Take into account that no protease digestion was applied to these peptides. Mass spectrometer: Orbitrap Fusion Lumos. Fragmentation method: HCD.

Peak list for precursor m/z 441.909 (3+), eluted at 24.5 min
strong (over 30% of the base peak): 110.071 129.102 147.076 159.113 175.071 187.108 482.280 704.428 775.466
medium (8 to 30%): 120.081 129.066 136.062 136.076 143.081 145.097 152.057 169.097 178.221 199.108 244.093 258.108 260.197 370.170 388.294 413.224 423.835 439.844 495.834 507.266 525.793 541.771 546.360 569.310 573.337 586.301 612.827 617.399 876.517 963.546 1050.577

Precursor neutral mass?
Computed: 1322.705 Da. Method: (m/z − 1.00728) × 3.

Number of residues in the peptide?
A total of 14 residues.

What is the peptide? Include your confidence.
1. VSSSSTASASAKKI [firm]

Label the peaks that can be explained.
147.076 is int(SS-CO), 159.113 is a2, 169.097 is b2-H2O, 175.071 is int(SS), 187.108 is b2, 260.197 is y2, 388.294 is y3, 482.280 is y10++, 525.793 is y11++, 546.360 is y5, 569.310 is y12++, 612.827 is y13++, 617.399 is y6, 704.428 is y7, 775.466 is y8, 876.517 is y9, 963.546 is y10, 1050.577 is y11

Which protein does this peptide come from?
Hydroxyacyl-coenzyme A dehydrogenase, mitochondrial (HADH, Q16836), residues 12 to 25.

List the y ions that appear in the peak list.
y2, y3, y5, y6, y7, y8, y9, y10, y11, y12 and y13.